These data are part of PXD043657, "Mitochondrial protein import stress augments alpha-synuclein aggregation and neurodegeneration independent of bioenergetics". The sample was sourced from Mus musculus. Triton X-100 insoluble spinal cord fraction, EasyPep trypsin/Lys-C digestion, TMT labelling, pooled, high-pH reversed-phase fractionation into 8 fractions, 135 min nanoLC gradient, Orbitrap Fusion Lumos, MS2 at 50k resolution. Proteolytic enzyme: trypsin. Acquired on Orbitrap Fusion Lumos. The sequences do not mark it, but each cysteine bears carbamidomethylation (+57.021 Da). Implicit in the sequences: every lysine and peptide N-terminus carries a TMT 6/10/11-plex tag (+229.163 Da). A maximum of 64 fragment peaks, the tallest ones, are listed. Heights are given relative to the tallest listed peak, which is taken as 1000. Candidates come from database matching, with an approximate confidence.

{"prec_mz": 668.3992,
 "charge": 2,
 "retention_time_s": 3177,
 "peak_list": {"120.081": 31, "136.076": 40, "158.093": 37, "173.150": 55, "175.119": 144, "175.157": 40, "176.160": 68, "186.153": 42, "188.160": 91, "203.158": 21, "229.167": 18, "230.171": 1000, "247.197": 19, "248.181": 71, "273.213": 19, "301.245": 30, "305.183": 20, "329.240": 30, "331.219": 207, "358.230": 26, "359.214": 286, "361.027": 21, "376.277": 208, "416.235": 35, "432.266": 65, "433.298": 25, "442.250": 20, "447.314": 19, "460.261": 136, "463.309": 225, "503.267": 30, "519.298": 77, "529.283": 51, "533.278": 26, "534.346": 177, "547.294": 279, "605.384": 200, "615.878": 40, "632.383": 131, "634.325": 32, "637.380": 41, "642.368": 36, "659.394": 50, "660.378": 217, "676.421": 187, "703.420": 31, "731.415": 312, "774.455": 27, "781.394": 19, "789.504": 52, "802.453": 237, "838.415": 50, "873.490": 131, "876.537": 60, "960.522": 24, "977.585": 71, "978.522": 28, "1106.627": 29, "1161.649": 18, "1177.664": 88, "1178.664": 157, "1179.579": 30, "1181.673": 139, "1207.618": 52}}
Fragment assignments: y1 +K = 376.277; y2 +S = 463.309; y3 +A = 534.346; y4 +A = 605.384; y5 +A = 676.421; y6 +L = 789.504; y7 +S = 876.537; y8 +T = 977.585; b1 +E = 359.214; b2 +T = 460.261; b3 +S = 547.294; b4 +L = 660.378; b5 +A = 731.415; b6 +A = 802.453; b7 +A = 873.490; b8 +S = 960.522; b2-H2O = 442.250; b3-H2O = 529.283; b4-H2O = 642.368; a1 = 331.219; a2 = 432.266; a3 = 519.298; a4 = 632.383; a5 = 703.420; a6 = 774.455; precursor-H2O++ = 659.394; cleaved tag = 230.171
Sequence: ETSLAAASK (99%)
Mods: only the fixed ones
Theoretical neutral mass: 1334.7811 Da
Mass error: +2.0 ppm
Bonds covered: 8 of 8
Protein match: E3 ubiquitin-protein ligase MYCBP2 (Mycbp2, Q7TPH6)
Species: Mus musculus
Stretches of unproven order: none